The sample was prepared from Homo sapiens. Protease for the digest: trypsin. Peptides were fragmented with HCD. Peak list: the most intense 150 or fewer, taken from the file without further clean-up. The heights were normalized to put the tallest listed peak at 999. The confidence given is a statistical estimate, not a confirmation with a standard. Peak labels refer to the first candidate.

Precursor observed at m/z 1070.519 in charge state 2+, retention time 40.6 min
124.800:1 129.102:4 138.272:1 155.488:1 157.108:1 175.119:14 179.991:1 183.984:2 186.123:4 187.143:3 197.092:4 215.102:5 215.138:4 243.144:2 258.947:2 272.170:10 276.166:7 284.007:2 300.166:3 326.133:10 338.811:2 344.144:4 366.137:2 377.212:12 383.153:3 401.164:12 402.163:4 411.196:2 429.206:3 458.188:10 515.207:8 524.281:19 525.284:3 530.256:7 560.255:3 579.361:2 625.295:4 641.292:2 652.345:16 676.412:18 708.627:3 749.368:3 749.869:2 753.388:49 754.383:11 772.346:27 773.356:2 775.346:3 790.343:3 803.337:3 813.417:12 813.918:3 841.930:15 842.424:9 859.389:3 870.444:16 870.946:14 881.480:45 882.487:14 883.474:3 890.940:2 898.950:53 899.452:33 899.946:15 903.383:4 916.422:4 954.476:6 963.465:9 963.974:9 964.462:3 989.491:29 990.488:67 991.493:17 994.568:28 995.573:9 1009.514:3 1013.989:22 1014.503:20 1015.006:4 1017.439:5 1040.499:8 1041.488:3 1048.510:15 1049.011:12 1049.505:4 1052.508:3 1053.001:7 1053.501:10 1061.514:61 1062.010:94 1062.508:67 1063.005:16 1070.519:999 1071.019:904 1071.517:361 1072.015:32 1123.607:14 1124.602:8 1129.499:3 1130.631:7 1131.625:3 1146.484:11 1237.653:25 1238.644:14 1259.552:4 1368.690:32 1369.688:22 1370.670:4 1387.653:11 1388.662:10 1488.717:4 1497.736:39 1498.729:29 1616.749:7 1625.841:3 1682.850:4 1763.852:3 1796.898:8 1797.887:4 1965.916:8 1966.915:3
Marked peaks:
175.119 y1
276.166 y2
377.212 y3
524.281 y4
652.345 y5
753.388 y6
881.480 y7
994.568 y8
1123.607 y9
1237.653 y10
1368.690 y11
1497.736 y12
749.368 y12 2+
1625.841 y13
813.417 y13 2+
1682.850 y14
841.930 y14 2+
870.444 y15 2+
1796.898 y16
898.950 y16 2+
963.465 y17 2+
1013.989 y18 2+
215.102 b2
344.144 b3
401.164 b4
458.188 b5
515.207 b6
772.346 b8
903.383 b9
1017.439 b10
1146.484 b11
1259.552 b12
1387.653 b13
1488.717 b14
1616.749 b15
1965.916 b18
157.108 y1-H2O
954.476 y17-H2O 2+
197.092 b2-H2O
326.133 b3-H2O
383.153 b4-H2O
625.295 b7-H2O
1061.514 prec-H2O 2+
1062.010 prec-NH3 2+
1070.519 prec 2+
186.123 int GK
243.144 int GGK
300.166 int GGGK
525.284 y4 isotope
749.869 y12 2+ isotope
773.356 b8 isotope
813.918 y13 2+ isotope
870.946 y15 2+ isotope
882.487 y7 isotope
899.452 y16 2+ isotope
899.946 y16 2+ 2nd isotope
963.974 y17 2+ isotope
995.573 y8 isotope
1062.508 prec-NH3 2+ isotope
1063.005 prec-NH3 2+ 2nd isotope
1071.019 prec 2+ isotope
1071.517 prec 2+ 2nd isotope
1072.015 prec 2+ 3rd isotope
1124.602 y9 isotope
1369.688 y11 isotope
1388.662 b13 isotope
1498.729 y12 isotope
1797.887 y16 isotope
1966.915 b18 isotope
Shortlist: {"[+42.0106]-ATEGGGKEMNEIKTQFTTR": "99%"}
Modified residues: acetylation on the N-terminus
Formula: C89H146N26O33S
Calculated monoisotopic mass: 2139.0266 Da
Matched intensity: 90%
Protein's organism: Homo sapiens
Order not shown by the fragments: none